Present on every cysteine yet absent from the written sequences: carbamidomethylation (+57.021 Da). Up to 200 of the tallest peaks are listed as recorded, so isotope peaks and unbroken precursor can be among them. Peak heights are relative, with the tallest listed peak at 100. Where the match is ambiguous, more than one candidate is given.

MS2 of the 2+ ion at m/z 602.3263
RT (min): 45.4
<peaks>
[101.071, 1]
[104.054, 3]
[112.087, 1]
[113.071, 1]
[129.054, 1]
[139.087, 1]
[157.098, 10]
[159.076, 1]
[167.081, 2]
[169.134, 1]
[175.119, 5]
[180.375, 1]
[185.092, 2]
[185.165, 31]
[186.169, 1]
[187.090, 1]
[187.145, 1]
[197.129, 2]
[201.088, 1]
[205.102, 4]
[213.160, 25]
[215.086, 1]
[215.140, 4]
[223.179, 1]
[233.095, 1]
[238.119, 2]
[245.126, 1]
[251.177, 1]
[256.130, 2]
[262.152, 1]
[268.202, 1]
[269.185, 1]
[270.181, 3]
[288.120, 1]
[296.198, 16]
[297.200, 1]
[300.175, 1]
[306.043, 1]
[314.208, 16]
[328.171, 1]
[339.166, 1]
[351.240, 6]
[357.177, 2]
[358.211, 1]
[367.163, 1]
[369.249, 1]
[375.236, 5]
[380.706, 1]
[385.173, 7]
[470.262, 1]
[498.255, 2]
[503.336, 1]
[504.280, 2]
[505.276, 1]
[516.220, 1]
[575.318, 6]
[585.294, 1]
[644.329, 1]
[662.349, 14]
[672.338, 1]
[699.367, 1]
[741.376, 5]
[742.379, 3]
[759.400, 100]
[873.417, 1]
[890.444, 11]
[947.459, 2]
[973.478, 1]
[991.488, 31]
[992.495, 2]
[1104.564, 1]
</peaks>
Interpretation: VLTMPSAELSR
Confidence: almost certain
Mods: none | Precursor error: +4.3 ppm | Backbone bonds with an ion: 9 of 10 | Protein: Arginine deiminase (arcA, A0AA87TEY8) | Residues: 382-392 | Observed mass: 1202.638 Da | Order taken from the database: V1-L2
Interpreted peaks: 104.054 -> imm M | 112.087 -> imm R-NH3 | 157.098 -> internal PS-CO | 159.076 -> internal SA | 167.081 -> internal PS-H2O | 175.119 -> y(1) | 185.092 -> internal PS | 185.165 -> a(2) | 186.169 -> a(2) isotope | 187.145 -> internal LT-CO | 197.129 -> internal LT-H2O | 201.088 -> internal AE | 205.102 -> internal TM-CO | 213.160 -> b(2) | 215.086 -> internal TM-H2O | 215.140 -> internal LT | 233.095 -> internal TM | 238.119 -> internal PSA-H2O | 245.126 -> y(2)-NH3 | 256.130 -> internal PSA | 262.152 -> y(2) | 288.120 -> internal SAE | 296.198 -> b(3)-H2O | 297.200 -> b(3)-H2O isotope | 314.208 -> b(3) | 358.211 -> y(3)-NH3 | 375.236 -> y(3) | 385.173 -> internal PSAE | 498.255 -> internal PSAEL | 504.280 -> y(4) | 575.318 -> y(5) | 662.349 -> y(6) | 759.400 -> y(7) | 873.417 -> y(8)-NH3 | 890.444 -> y(8) | 973.478 -> y(9)-H2O | 991.488 -> y(9) | 992.495 -> y(9) isotope

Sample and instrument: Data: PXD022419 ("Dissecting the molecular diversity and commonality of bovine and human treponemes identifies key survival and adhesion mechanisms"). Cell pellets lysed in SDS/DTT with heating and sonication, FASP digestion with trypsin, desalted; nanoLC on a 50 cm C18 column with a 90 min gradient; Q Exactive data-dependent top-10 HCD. Recorded for this sample: material: cell pellet. The peptides result from digestion with trypsin. The experiment used Q Exactive as its mass spectrometer.